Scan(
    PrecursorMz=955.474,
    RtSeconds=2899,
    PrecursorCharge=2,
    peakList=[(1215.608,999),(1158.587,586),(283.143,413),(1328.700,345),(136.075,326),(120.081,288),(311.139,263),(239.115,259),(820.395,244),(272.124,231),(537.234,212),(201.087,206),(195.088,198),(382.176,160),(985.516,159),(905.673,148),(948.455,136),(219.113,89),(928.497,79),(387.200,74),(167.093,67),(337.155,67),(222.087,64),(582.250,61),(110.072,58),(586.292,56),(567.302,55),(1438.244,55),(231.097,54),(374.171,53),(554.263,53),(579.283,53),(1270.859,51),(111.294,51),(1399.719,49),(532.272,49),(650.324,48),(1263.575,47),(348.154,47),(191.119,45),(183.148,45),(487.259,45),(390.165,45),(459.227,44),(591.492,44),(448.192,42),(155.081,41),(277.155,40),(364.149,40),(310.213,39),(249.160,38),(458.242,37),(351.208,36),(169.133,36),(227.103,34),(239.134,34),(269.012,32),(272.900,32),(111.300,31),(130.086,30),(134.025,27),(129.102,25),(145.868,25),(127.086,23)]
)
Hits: {"YFAEALGPLQSFQARPD": "99%"}
Mods: none | Explained intensity: 65% | Backbone bonds with an ion: 11 of 16 | Order not shown by the fragments: Y1-F2, P8-L9, S11-F12, Q13-A14, P16-D17
Ion assignments:
231.097 → y2
387.200 → y3
586.292 → y5
820.395 → y7
948.455 → y8
1158.587 → y10
1215.608 → y11
1328.700 → y12
1399.719 → y13
311.139 → b2
382.176 → b3
582.250 → b5
283.143 → a2
554.263 → a5
127.086 → int. GP-CO
155.081 → int. GP
191.119 → int. FA-CO
201.087 → int. AE
219.113 → int. FA
272.124 → int. AEA
348.154 → int. FAE
120.081 → immonium F
136.075 → immonium Y

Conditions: Material from Homo sapiens was analysed. The method of fragmentation was HCD.